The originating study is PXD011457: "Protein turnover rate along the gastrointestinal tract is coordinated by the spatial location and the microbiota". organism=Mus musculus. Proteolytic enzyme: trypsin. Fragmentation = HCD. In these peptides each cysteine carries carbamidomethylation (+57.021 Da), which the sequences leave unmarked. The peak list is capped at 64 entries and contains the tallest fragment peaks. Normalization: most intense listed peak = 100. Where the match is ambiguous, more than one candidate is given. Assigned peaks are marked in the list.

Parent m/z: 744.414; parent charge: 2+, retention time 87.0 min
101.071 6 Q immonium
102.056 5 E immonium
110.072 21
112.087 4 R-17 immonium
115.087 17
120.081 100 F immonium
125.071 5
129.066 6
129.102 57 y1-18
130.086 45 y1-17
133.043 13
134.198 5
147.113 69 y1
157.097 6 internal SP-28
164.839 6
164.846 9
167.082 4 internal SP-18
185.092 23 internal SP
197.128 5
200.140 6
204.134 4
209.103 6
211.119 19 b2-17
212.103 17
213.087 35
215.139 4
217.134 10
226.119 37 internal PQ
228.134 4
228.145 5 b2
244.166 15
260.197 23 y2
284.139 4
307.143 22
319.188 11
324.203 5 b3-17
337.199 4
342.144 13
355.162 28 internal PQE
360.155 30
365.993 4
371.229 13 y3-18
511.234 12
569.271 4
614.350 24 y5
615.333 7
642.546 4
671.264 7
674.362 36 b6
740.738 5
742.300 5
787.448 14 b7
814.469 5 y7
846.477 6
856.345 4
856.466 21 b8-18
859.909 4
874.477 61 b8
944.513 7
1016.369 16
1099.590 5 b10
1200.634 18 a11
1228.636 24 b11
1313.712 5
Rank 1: ARIFADLSPQEIK 99%
Theoretical neutral mass: 1486.8144 Da
Protein match: Diamine oxidase [copper-containing] (Aoc1, Q8JZQ5)
Position in protein: 30-42
Precursor neutral mass: 1486.813 Da